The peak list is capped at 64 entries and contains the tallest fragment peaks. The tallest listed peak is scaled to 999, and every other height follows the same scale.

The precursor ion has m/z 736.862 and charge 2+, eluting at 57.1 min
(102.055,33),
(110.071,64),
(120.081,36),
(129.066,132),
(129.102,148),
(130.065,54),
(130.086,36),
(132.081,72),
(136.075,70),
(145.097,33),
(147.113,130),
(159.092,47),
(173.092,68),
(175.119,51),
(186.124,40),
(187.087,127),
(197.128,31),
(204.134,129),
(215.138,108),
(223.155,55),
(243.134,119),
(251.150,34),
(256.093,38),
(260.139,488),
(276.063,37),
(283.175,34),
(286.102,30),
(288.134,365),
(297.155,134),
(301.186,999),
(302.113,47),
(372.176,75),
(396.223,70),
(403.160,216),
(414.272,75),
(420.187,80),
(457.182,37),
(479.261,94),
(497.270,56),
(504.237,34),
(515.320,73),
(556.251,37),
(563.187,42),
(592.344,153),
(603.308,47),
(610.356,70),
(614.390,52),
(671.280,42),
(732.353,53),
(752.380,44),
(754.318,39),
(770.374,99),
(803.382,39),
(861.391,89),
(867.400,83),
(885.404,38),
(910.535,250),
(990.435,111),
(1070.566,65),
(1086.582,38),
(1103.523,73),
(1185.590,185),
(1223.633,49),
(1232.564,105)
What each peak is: 147.113 y1+ | 204.134 y2+ | 301.186 y3+ | 414.272 y4+ | 515.320 y5+ | 614.390 y6+ | 910.535 y9+ | 1070.566 y10+ | 1185.590 y11+ | 288.134 b2+ | 403.160 b3+ | 563.187 b4+ | 129.102 y1-H2O+ | 130.086 y1-NH3+ | 186.124 y2-H2O+ | 283.175 y3-H2O+ | 260.139 a2+ | 197.128 internal TI-H2O | 215.138 internal TI | 276.063 internal DC[Carbamidomethyl] | 297.155 internal PAQ | 302.113 internal WD | 396.223 internal PAQV | 497.270 internal PAQVT | 610.356 internal PAQVTI | 159.092 imm. W
Putative IDs:
- TWDC[Carbamidomethyl]PAQVTIPGK (firm)
Modifications: carbamidomethylation on C4
Explained intensity: 61%
Bonds covered: 9 of 12
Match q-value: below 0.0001
Organism: Nasonia vitripennis
Observed mass: 1471.709 Da
Order not fixed by the main ion series: T1-W2, P5-Q7

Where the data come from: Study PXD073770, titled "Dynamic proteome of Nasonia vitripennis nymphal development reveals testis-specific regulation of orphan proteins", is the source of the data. The biological material was derived from Nasonia vitripennis. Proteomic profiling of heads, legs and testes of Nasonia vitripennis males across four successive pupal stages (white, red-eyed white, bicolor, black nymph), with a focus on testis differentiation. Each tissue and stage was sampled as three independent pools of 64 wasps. The protease here was trypsin. Spectra from Q Exactive HF.